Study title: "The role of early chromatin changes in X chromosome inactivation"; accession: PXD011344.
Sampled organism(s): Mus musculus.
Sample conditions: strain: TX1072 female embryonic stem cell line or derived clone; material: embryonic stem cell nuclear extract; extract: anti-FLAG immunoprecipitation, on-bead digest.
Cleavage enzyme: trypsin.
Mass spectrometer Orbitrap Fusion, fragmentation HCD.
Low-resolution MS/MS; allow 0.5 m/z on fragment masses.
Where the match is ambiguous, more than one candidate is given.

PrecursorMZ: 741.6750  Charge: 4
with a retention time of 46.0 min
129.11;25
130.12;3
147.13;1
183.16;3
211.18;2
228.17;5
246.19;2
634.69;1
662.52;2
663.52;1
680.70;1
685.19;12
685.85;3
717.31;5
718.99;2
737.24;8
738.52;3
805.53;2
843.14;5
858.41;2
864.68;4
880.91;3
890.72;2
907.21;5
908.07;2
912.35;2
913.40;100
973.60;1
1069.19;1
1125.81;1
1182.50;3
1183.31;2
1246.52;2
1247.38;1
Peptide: VKPLLQVTRQEEELQAKDEELLKVK
Assignment confidence: strong, 90%
Also possible: -
Monoisotopic mass: 2962.6703 Da | Bonds covered: 2 of 24 | Protein: Myosin-10 (Myh10, Q61879) | Observed mass: 2962.671 Da
Fragment annotation:
y1-H2O+ 129.11
precursor-H2O++++ 737.24
y21+++ 843.14
b20++ 1182.50